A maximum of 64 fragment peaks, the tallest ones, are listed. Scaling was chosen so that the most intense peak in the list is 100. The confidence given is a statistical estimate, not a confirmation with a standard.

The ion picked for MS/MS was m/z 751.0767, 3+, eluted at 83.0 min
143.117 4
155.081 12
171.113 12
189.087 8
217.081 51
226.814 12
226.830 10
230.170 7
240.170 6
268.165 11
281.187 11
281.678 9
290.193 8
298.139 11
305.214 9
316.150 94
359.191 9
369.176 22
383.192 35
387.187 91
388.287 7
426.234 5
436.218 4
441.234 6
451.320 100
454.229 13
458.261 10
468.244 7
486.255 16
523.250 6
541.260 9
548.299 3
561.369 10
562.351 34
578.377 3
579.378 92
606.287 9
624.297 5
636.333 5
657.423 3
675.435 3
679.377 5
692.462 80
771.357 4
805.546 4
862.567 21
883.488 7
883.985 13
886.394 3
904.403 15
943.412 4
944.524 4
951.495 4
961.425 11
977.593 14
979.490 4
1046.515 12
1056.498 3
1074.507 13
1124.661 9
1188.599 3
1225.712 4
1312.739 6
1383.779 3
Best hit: SEVAVPGIDASTFDGIIQK[TMTpro]
How sure: 0.99
Not ruled out: none
PTMs: a TMTpro tag on K19 | Precursor mass error: +0.6 ppm | Matched intensity: 82% | Backbone bonds with an ion: 14 of 18 | Observed mass: 2250.208 Da | Order not fixed by the main ion series: S1-E2, P6-D9
Assignments:
  451.320 y1
  579.378 y2
  290.193 y2^2
  692.462 y3
  805.546 y4
  862.567 y5
  977.593 y6
  1124.661 y7
  1225.712 y8
  1312.739 y9
  1383.779 y10
  883.488 y14^2
  217.081 b2
  316.150 b3
  387.187 b4
  486.255 b5
  561.369 y2-H2O
  562.351 y2-NH3
  281.678 y2-NH3^2
  675.435 y3-NH3
  298.139 b3-H2O
  369.176 b4-H2O
  468.244 b5-H2O
  189.087 a2
  359.191 a4
  458.261 a5
  143.117 int. VA-CO
  155.081 int. PG
  171.113 int. VA
  268.165 int. AVP
  383.192 int. PGID
  454.229 int. PGIDA
  541.260 int. PGIDAS
  305.214 intact tag
  883.985 y14^2 13C

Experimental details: Proteins were proteolysed with trypsin. The instrument in this experiment was Orbitrap Fusion Lumos.